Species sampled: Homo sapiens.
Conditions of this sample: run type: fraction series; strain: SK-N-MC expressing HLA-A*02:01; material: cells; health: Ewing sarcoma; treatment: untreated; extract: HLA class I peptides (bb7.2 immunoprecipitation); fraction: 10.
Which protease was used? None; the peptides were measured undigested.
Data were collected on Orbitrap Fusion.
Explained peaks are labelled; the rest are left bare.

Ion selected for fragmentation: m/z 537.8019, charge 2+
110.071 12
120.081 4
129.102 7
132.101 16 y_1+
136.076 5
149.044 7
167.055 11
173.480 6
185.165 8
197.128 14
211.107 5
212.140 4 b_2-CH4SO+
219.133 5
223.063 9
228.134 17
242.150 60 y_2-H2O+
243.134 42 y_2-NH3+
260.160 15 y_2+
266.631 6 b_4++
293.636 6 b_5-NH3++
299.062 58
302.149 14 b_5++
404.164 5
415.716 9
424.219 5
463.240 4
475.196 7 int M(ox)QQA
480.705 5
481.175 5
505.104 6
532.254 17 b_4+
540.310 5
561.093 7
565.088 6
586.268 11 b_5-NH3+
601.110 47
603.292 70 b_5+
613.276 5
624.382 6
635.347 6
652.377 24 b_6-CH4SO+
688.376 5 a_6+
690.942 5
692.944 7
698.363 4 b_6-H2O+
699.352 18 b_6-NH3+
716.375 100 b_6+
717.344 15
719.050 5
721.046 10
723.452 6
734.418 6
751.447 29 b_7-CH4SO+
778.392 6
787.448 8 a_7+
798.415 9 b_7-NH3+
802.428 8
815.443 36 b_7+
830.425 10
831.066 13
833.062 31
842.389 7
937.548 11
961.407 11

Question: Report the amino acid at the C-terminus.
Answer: L/I, leucine or isoleucine.

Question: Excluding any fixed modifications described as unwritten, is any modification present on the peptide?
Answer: The answer is yes: oxidation on M2.

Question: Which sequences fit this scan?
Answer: KM(ox)QQALVQL
Certainty: confident
Not ruled out: none in contention

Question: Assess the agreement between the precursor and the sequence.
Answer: The m/z should be 537.8024 in theory, so the error is -1.0 ppm.

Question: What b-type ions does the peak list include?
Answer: b4, b5, b6 and b7.

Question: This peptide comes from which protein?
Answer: Angiomotin (AMOT, Q4VCS5), residues 605 to 613.